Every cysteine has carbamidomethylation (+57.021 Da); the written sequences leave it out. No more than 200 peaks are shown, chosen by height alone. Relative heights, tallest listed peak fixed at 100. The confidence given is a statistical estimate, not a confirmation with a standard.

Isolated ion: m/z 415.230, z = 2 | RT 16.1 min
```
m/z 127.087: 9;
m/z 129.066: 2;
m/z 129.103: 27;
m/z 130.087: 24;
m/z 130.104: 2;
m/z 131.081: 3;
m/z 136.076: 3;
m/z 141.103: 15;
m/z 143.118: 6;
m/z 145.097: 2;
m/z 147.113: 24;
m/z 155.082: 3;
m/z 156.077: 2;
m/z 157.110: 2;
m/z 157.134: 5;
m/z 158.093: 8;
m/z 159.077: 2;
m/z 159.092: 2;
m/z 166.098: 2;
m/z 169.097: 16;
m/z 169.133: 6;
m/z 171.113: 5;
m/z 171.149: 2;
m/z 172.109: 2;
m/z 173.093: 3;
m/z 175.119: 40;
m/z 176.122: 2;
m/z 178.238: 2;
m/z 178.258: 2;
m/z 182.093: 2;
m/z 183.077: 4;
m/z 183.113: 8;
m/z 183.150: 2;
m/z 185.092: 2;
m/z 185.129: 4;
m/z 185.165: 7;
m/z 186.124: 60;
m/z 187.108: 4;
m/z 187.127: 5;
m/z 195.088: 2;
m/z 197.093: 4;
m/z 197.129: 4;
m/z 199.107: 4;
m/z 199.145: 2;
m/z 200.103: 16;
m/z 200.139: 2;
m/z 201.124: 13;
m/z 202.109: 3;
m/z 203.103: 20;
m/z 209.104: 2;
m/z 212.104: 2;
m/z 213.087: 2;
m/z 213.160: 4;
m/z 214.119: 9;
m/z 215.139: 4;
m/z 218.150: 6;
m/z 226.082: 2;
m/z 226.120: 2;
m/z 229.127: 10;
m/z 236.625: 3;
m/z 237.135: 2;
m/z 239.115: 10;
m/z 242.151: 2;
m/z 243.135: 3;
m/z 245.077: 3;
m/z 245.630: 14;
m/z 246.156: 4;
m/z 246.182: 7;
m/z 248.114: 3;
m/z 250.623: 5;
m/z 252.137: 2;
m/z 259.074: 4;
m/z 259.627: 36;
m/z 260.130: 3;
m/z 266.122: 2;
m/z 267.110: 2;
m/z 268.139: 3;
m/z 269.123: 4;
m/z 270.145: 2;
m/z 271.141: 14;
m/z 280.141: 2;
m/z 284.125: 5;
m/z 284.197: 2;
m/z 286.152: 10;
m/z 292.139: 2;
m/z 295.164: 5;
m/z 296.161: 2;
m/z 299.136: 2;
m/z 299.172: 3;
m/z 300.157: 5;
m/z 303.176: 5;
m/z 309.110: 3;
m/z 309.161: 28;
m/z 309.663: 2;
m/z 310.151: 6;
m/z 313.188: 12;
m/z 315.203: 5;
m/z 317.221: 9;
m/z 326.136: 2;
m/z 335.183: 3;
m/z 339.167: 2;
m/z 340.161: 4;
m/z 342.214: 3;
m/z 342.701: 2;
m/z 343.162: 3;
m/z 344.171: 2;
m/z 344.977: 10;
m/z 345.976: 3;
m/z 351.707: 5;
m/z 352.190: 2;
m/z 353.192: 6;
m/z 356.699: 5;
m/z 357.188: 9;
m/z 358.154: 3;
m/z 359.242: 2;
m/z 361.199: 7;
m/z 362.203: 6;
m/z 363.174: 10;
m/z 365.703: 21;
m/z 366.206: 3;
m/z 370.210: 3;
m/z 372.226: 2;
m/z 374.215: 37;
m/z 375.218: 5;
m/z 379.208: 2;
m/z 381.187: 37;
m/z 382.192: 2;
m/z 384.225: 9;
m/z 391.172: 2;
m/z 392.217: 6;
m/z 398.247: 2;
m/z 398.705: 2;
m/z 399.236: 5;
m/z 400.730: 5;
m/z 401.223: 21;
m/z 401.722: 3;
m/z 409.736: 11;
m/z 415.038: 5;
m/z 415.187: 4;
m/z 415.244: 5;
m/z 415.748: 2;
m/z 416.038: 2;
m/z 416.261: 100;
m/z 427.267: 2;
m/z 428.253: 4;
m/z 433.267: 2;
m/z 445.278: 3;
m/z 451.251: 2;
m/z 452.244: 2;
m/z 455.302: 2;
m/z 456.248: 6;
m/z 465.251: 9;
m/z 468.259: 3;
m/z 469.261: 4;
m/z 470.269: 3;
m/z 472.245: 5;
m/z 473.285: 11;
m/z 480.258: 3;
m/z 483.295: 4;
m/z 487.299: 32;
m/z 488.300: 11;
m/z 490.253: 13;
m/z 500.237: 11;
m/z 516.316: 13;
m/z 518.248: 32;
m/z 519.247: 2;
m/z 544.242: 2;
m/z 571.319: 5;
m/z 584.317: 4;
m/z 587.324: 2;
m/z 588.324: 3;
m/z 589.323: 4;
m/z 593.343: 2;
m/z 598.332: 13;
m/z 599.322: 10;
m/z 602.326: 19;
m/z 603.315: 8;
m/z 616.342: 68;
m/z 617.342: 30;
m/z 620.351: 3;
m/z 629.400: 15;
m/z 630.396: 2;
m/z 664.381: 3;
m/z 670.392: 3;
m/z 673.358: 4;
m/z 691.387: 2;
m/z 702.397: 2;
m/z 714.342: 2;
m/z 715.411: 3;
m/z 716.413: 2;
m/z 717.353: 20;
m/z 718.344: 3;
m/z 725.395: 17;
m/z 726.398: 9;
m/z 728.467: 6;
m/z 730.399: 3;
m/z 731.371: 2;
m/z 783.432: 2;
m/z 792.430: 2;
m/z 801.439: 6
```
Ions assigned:
| m/z | ion |
|---|---|
| 157.11 | y1-H2O |
| 158.09 | y1-NH3 |
| 175.12 | y1 |
| 176.12 | y1 isotope |
| 186.12 | a2 |
| 187.13 | a2 isotope |
| 197.09 | b2-NH3 |
| 214.12 | b2 |
| 286.15 | y2-NH3 |
| 303.18 | y2 |
| 313.19 | int LAQ |
| 326.14 | b3-NH3 |
| 343.16 | b3 |
| 357.19 | y3-NH3 |
| 374.22 | y3 |
| 375.22 | y3 isotope |
| 428.25 | a4 |
| 456.25 | b4 |
| 487.30 | y4 |
| 488.30 | y4 isotope |
| 598.33 | y5-H2O |
| 599.32 | y5-NH3 |
| 616.34 | y5 |
| 617.34 | y5 isotope |
| 715.41 | y6 |
| 716.41 | y6 isotope |
Peptide: NVELAQR
Probability: 0.99
Modifications: none
Formula: C34H60N12O12
Calculated monoisotopic mass: 828.4454 Da
Bonds covered: 6 of 6
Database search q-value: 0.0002
Organism: Moorella thermoacetica
Neutral mass: 828.445 Da
Further peaks fit a co-eluting peptide: HTAAHVLAQAVK [z=3] - y1 147.11, b2 239.12, y2 246.18, b3 310.15, y3 317.22, b4 381.19, y4 445.28, y5 516.32, b5 518.25, y6 629.40, y7 728.47, b7 730.40, b8 801.44

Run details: The origin of the sample is Moorella thermoacetica ATCC 39073. Sample conditions: strain: ATCC 39073. Enzyme used for proteolysis: trypsin. Peptides were fragmented with HCD and the spectra were recorded on Orbitrap Fusion Lumos.